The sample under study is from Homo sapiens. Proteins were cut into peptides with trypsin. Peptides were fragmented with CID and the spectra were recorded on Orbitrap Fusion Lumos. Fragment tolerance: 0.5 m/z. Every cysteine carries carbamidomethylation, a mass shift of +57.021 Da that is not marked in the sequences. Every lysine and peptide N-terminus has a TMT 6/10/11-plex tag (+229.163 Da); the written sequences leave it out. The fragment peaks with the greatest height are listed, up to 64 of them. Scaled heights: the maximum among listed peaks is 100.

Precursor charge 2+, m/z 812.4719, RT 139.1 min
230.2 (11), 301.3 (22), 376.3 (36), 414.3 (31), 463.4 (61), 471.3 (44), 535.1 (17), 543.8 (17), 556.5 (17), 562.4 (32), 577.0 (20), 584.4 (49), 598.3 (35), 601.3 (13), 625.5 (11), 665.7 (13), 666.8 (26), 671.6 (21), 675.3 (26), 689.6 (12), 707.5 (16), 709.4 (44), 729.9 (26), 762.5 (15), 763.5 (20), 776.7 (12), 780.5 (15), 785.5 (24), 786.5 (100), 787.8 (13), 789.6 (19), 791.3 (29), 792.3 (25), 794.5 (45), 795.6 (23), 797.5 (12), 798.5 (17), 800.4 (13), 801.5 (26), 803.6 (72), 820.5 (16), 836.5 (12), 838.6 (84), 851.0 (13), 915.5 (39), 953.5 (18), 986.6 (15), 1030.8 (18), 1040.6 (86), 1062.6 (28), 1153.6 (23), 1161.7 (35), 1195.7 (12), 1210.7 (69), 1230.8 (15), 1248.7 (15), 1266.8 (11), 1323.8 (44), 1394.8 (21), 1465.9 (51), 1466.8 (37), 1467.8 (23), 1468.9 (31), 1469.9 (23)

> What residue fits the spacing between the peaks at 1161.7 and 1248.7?
The two peaks differ by 87.0; this matches serine (S), residue mass 87.0.

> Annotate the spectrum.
[(376.3, "y1"), (463.4, "y2"), (562.4, "y3"), (709.4, "y4"), (838.6, "y5"), (953.5, "y6"), (1040.6, "y7"), (1153.6, "y8"), (1210.7, "y9"), (1323.8, "y10"), (301.3, "b1"), (414.3, "b2"), (471.3, "b3"), (584.4, "b4"), (671.6, "b5"), (786.5, "b6"), (915.5, "b7"), (1062.6, "b8"), (1161.7, "b9"), (1248.7, "b10"), (820.5, "y5-H2O"), (1230.8, "b10-H2O"), (556.5, "a4"), (803.6, "precursor-H2O++")]

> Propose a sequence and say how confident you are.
{"ALGISDEFVSK": "99%"}

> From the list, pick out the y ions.
y1, y2, y3, y4, y5, y6, y7, y8, y9 and y10.

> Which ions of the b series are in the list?
b1, b2, b3, b4, b5, b6, b7, b8, b9 and b10.

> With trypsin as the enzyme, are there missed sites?
Zero missed sites.